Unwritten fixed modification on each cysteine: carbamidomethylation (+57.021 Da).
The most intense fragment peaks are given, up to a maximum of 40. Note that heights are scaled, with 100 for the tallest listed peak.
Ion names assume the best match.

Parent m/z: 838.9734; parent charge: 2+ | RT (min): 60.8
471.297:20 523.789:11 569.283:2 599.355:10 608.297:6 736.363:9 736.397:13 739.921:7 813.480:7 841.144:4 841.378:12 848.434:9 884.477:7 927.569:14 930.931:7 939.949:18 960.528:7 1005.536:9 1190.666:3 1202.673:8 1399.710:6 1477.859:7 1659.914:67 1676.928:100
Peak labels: 471.297 y4+, 599.355 y5+, 813.480 y7+, 1202.673 y10+, 1477.859 y12+, 960.528 b8-NH3+
Plausible peptides:
1. QAFKEFLITQPQVK (prob. 90%)
PTMs: none
Calculated mass: 1675.9297 Da
Matched intensity: 16%
Bond coverage: 5 of 13
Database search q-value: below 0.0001
Taxon: Flavobacterium johnsoniae
Precursor neutral mass: 1675.932 Da
Order not fixed by the main ion series: Q1-A2, F3-K4, E5-L7, I8-T9, P11-K14

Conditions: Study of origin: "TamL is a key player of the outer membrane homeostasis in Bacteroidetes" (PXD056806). The biological source of the sample is Flavobacterium johnsoniae. Conditions of this sample: medium: CYE medium. Proteins were cut into peptides with trypsin. Spectra from timsTOF Pro.